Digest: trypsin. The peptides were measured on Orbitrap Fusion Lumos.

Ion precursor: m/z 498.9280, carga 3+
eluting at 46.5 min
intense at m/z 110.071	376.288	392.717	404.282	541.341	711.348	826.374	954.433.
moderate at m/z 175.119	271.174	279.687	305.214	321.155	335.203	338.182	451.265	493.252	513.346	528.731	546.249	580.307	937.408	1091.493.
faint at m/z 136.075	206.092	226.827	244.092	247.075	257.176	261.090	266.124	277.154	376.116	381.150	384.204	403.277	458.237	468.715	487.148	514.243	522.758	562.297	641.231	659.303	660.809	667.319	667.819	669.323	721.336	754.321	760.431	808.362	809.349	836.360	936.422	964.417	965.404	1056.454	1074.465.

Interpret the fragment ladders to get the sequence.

Precursor record: m/z 498.9280 | charge 3+ | neutral mass 1493.762 Da.

With water plus a proton (19.018) as the starting point, the y ladder from the C-terminus reads:
y1 175.119: +156.101 = R
y2 338.182: +163.063 = Y
y3 451.265: +113.083 = L/I
y4 580.307: +129.042 = E
y5 711.348: +131.041 = M
y6 826.374: +115.026 = D
y7 954.433: +128.059 = Q
y8 1091.493: +137.060 = H
Whole peptide (MH+) minus the last y ion: 403.28 = V with the terminal +304.21

b series, read from the N-terminus, beginning at a proton (1.007):
b1 404.282: +403.275 = V with the terminal +304.21
b2 541.341: +137.059 = H

The matching peptide is (tmtpro)-VHQDMELYR; 1493.762 Da is its calculated mass. These steps cannot tell L from I.

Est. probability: 99%
Matched peaks: imm. H (110.071), imm. Y (136.075), y1 (175.119), int(QD) (244.092), int(DM) (247.075), int(ME) (261.090), int(HQ) (266.124), b2 2+ (271.174), int(LY) (277.154), whole tag (305.214), y2-NH3 (321.155), b3 2+ (335.203), y2 (338.182), int(DME) (376.116), a1 (376.288), int(HQD) (381.150), b4-NH3 2+ (384.204), b4 2+ (392.717), b1 (404.282), y3 (451.265), b5 2+ (458.237), y7-H2O 2+ (468.715), p-NH3 3+ (493.252), a2 (513.346), b6-NH3 2+ (514.243), b6 2+ (522.758), b2 (541.341), y8 2+ (546.249), y4-H2O (562.297), y4 (580.307), y5 (711.348), y6-H2O (808.362), y6-NH3 (809.349), y6 (826.374), y7-H2O (936.422), y7-NH3 (937.408), y7 (954.433), y8-NH3 (1074.465), y8 (1091.493)